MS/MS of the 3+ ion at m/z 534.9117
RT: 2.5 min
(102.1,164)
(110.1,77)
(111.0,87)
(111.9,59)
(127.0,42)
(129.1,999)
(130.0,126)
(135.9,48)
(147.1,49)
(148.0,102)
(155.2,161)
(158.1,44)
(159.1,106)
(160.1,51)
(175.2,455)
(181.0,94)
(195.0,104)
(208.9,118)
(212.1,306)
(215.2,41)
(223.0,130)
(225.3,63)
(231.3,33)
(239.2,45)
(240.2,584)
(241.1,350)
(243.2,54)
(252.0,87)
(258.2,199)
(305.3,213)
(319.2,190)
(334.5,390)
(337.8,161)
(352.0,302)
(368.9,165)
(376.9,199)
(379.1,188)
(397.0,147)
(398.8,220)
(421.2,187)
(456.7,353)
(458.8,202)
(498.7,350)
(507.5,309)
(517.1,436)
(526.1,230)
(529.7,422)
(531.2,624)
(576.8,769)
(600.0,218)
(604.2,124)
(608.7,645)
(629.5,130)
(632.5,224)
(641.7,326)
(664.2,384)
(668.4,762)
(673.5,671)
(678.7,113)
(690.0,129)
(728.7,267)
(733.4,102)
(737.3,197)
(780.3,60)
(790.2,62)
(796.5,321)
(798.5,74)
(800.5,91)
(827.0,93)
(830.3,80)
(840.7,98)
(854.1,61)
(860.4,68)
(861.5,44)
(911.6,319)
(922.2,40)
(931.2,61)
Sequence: EQESAM(ox)DKHNLER [0.99]
Modifications: oxidation on M6; Calculated monoisotopic mass: 1601.7104 Da; Precursor error: +1.8 ppm; Bond coverage: 7 of 12; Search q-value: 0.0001; Observed mass: 1601.713 Da
Matched peaks: 102.1: a1, 110.1: immonium H, 158.1: y1-NH3, 175.2: y1, 258.2: b2, 337.8: b6-H2O++, 398.8: y6++, 456.7: y7++, 600.0: y10-H2O++, 608.7: y10++, 668.4: y5, 673.5: y11++, 737.3: y12++, 796.5: y6, 911.6: y7

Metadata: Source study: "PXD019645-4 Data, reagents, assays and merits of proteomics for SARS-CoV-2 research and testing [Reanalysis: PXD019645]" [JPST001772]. Peptides were produced with trypsin as the protease. Measured on Orbitrap Fusion Lumos. MS2 resolution: low (0.5 m/z tolerance).